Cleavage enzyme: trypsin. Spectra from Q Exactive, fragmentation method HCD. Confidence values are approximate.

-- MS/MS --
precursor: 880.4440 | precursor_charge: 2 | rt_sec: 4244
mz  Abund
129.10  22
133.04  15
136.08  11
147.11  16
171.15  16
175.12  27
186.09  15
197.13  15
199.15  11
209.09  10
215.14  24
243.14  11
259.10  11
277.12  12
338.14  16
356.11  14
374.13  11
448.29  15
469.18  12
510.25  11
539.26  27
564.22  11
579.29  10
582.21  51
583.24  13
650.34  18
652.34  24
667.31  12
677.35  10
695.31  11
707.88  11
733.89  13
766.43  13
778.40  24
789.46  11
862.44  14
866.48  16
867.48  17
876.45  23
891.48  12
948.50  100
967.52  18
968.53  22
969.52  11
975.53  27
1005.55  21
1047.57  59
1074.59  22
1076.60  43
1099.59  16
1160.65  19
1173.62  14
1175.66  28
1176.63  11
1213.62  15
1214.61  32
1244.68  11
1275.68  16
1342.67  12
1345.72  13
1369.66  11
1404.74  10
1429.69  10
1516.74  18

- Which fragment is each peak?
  {"175.12": "y1", "579.29": "y4", "650.34": "y5", "778.40": "y6", "891.48": "y7", "948.50": "y8", "1047.57": "y9", "1160.65": "y10", "1275.68": "y11", "1404.74": "y12", "1516.74": "y13-17", "209.09": "b2-18", "338.14": "b3-18", "582.21": "b5-18", "695.31": "b6-18", "356.11": "int(EED-18)", "374.13": "int(EED)"}

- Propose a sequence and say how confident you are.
  EPEEDIVGLQAFQER
Match probability: 99%
Alternative assignments: -

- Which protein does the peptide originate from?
  Nuclear pore complex protein Nup155 (NUP155, O75694), residues 954 to 968.

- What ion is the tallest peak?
  The peak at m/z 948.50 is the ion y8, which here means the last 8 residues (GLQAFQER), charge 1+.

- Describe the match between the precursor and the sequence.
  The mass error is +17.6 ppm, as the calculated m/z is 880.4285.